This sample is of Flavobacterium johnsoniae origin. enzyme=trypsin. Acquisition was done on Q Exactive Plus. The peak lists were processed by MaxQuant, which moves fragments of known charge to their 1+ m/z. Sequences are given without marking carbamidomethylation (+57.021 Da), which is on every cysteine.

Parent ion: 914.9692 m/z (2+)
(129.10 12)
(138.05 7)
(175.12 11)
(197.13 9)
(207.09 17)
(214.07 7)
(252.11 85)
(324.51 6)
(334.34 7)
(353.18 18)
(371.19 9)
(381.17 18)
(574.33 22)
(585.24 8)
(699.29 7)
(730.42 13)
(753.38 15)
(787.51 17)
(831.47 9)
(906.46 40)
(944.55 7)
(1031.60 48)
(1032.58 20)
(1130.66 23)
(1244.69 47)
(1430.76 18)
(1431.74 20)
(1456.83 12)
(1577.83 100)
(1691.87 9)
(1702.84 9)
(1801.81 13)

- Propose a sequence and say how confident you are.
  1. HNFGENVSLTGVAGGTIR	99%

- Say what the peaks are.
  175.12 [y1], 252.11 [b2], 381.17 [b3-H2O], 574.33 [y6], 585.24 [b5], 699.29 [b6], 730.42 [y8], 831.47 [y9], 906.46 [prec-NH3++], 944.55 [y10], 1031.60 [y11], 1130.66 [y12], 1244.69 [y13], 1430.76 [y15], 1577.83 [y16], 1691.87 [y17]

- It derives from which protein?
  SusC-like TonB-dependent receptor (Fjoh_0403, A5FMY7), residues 574 to 591.

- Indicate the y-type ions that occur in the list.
  y1, y6, y8, y9, y10, y11, y12, y13, y15, y16 and y17.

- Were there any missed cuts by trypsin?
  None were missed.

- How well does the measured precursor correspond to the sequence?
  The m/z should be 914.9687 in theory, so the error is +0.6 ppm.